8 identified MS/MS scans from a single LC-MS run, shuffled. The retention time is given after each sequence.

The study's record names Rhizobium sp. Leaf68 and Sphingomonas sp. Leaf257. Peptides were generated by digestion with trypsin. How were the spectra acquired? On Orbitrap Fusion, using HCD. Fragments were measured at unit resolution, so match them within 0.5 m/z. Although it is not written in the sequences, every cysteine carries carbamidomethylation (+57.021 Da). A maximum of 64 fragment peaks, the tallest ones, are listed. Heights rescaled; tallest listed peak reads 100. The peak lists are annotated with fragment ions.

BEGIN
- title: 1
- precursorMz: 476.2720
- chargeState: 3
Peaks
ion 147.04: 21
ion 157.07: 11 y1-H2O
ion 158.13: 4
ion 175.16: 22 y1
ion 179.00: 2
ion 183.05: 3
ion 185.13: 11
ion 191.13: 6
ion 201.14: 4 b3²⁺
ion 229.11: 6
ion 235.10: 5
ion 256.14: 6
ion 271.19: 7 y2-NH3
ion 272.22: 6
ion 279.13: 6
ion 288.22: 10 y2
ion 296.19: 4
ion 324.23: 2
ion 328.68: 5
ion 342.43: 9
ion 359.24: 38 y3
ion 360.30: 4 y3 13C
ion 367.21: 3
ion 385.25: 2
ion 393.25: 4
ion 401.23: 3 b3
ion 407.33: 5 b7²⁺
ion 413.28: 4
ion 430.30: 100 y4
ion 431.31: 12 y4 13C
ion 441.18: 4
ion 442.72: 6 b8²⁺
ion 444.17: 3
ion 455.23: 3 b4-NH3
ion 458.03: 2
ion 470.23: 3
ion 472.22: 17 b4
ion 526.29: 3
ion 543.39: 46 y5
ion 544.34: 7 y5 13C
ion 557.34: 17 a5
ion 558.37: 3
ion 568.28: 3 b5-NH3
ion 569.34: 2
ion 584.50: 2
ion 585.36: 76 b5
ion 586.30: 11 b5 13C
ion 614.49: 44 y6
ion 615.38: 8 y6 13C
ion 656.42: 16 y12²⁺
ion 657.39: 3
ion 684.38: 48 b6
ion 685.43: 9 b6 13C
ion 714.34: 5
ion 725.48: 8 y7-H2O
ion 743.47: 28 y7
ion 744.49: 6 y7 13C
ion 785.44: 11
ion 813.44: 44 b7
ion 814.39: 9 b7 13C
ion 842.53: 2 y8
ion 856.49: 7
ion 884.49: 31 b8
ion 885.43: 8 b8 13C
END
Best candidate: DREALVEALAALR
ID confidence: 0.99
Not ruled out: none found
Retention time: 90.5 min

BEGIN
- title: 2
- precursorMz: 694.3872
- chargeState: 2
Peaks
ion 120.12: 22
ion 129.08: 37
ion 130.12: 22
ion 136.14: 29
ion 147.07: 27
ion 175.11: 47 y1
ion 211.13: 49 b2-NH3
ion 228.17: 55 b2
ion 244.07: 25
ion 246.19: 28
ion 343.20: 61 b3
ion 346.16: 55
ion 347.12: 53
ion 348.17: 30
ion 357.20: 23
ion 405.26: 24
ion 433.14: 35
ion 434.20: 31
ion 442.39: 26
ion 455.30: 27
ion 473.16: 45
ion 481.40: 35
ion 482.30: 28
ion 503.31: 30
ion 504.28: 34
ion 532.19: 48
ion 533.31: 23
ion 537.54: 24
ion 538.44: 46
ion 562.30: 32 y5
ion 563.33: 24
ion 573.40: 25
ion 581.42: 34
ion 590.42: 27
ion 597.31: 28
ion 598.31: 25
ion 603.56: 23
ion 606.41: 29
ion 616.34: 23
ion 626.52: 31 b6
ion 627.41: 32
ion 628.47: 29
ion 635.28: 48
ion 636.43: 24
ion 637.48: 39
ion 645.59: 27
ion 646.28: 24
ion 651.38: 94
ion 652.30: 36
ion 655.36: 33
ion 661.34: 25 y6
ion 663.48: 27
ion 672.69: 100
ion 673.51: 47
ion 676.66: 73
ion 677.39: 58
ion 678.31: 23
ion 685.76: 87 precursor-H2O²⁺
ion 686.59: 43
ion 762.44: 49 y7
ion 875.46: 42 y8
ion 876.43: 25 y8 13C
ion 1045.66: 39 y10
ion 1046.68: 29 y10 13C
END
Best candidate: ARDGLLTVTGQTR
ID confidence: 0.99
Not ruled out: none found
Retention time: 37.3 min

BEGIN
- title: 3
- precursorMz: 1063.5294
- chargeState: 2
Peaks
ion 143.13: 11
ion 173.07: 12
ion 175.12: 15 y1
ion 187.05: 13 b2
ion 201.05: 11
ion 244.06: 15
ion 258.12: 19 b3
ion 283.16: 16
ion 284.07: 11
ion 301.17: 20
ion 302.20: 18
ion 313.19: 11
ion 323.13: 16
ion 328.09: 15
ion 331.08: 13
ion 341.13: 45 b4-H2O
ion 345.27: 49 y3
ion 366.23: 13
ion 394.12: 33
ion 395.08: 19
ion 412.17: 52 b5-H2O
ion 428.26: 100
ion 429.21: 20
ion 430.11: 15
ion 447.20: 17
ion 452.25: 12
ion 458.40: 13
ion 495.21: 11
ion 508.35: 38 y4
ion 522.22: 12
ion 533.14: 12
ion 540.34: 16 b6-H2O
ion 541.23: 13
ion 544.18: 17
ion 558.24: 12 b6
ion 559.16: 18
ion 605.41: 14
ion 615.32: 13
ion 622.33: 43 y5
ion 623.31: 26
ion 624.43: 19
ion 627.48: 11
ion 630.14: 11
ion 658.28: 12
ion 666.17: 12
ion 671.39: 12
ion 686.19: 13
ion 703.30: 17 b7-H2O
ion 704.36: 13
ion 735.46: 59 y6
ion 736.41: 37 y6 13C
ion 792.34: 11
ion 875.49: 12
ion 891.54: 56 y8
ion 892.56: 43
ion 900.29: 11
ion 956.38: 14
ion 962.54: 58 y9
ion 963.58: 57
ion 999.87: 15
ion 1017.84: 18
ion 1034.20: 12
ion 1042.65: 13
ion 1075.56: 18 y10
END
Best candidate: EGATAQYGSDAIAGVLNYGLR
ID confidence: 0.99
Not ruled out: none found
Retention time: 93.8 min

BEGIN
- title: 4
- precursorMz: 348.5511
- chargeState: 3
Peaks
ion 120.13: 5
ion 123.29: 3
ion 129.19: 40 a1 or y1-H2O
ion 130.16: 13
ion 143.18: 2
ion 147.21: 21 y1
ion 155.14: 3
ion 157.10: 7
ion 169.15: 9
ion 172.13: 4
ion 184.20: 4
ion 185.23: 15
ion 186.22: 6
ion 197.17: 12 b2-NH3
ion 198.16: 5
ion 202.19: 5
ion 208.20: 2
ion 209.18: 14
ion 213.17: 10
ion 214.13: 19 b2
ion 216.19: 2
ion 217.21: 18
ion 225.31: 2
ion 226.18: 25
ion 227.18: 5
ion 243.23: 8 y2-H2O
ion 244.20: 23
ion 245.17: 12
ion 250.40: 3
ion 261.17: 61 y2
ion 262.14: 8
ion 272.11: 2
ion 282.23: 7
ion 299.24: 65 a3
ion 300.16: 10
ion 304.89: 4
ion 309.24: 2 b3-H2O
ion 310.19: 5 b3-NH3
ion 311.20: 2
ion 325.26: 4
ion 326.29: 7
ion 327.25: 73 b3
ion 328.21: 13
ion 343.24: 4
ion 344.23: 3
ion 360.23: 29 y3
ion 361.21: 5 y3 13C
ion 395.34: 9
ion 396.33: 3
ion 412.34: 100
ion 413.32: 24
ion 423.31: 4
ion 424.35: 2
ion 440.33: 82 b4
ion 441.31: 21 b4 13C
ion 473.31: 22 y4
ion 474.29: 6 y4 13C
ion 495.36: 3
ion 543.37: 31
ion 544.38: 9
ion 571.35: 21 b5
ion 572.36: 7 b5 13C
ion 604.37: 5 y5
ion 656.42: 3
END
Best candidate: RGLLMLVNK
ID confidence: 0.99
Not ruled out: none found
Retention time: 56.9 min

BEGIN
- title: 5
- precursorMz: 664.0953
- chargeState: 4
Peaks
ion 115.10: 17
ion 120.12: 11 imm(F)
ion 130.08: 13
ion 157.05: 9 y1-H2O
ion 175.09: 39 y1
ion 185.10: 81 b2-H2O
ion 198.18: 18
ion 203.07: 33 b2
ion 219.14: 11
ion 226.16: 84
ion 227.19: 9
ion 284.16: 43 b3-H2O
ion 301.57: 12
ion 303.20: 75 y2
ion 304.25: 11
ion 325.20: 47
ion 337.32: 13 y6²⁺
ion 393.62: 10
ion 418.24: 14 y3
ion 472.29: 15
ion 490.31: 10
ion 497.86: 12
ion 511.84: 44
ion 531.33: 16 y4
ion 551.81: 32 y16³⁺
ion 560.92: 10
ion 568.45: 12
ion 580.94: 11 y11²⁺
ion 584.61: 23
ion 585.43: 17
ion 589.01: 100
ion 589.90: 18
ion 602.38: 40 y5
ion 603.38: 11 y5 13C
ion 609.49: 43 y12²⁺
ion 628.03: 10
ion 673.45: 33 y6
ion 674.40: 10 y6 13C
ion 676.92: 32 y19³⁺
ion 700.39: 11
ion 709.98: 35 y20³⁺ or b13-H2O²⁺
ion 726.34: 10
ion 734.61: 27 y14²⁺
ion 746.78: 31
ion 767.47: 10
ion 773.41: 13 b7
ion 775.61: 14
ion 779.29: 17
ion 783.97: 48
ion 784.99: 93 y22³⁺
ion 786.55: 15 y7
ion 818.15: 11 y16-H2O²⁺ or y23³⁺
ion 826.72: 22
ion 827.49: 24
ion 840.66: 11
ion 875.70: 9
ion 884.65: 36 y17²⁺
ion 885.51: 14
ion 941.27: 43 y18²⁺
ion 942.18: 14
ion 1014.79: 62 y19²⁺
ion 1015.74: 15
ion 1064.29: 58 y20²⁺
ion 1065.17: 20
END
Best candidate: TTVPQVFIDGQHIGGSDDLAALDKR
ID confidence: 0.99
Not ruled out: none found
Retention time: 78.3 min

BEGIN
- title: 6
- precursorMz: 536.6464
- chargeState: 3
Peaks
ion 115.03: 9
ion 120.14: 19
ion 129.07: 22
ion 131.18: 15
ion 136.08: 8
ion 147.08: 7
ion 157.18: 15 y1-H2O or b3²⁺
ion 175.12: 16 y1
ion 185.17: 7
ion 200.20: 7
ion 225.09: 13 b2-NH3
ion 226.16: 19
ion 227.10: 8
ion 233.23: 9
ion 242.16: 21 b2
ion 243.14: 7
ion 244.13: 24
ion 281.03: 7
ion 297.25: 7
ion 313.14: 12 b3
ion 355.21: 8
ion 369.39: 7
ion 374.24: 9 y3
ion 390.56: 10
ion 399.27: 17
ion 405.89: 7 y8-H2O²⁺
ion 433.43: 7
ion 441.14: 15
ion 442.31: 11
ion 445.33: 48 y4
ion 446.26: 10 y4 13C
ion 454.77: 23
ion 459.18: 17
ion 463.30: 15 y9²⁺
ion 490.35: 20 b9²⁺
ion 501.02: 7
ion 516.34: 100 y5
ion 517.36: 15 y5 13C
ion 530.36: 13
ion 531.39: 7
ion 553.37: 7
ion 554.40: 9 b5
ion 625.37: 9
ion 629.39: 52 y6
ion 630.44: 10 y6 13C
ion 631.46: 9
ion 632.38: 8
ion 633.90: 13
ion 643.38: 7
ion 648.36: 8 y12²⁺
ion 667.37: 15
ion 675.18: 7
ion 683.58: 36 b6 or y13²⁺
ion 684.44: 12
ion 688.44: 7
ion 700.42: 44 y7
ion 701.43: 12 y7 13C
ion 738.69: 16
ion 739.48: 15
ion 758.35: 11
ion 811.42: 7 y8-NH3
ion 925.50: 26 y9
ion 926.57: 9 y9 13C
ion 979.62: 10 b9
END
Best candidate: IQAKLEPQALAAQAR
ID confidence: 0.99
Not ruled out: none found
Retention time: 47.4 min

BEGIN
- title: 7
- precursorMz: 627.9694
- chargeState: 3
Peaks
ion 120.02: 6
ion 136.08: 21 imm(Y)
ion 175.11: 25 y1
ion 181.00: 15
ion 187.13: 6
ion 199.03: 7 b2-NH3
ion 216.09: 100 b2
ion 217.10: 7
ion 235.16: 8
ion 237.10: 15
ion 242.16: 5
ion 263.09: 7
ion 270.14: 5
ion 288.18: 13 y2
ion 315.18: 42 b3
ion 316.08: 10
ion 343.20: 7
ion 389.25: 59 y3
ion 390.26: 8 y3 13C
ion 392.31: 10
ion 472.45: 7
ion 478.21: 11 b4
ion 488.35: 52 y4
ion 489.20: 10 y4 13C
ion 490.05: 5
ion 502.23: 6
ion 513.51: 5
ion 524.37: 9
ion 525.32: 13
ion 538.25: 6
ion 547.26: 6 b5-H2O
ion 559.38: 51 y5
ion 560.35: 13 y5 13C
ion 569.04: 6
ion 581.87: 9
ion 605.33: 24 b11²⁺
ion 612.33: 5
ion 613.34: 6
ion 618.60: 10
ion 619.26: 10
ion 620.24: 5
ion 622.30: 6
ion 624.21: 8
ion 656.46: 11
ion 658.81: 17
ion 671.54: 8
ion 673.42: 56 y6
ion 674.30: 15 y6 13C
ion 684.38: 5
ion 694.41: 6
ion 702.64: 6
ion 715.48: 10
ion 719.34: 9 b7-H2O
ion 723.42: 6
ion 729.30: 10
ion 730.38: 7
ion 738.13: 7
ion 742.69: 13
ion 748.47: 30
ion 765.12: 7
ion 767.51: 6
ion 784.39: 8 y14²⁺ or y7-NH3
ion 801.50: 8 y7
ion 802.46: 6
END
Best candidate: SQVYSTADDNQNAVTIR
ID confidence: 0.99
Not ruled out: none found
Retention time: 39.3 min

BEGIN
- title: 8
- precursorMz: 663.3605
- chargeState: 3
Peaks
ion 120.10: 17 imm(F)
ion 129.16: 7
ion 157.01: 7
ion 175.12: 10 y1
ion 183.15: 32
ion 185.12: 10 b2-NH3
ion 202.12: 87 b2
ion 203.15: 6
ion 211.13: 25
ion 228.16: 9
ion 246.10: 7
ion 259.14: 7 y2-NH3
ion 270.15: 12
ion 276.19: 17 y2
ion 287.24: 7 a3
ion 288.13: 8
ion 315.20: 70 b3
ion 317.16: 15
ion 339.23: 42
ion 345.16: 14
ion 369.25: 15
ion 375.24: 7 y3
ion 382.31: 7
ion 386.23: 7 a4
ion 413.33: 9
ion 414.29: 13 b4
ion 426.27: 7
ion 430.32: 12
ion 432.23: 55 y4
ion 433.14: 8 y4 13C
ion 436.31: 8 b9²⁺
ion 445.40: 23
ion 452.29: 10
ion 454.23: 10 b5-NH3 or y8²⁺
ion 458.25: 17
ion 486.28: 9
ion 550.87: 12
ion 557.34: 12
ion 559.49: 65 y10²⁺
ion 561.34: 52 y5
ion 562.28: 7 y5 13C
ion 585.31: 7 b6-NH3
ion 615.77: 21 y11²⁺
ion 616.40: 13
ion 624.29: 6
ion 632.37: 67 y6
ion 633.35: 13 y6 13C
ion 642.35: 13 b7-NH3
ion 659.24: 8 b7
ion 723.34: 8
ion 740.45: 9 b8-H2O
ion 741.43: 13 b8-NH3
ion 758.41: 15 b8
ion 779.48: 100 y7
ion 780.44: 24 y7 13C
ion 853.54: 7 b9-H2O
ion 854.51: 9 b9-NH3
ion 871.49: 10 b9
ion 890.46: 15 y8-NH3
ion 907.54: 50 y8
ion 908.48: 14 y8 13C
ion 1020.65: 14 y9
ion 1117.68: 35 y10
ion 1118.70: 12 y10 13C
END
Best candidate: SNLVGMGVLPLQFAEGVTR
ID confidence: 0.99
Not ruled out: none found
Retention time: 104.0 min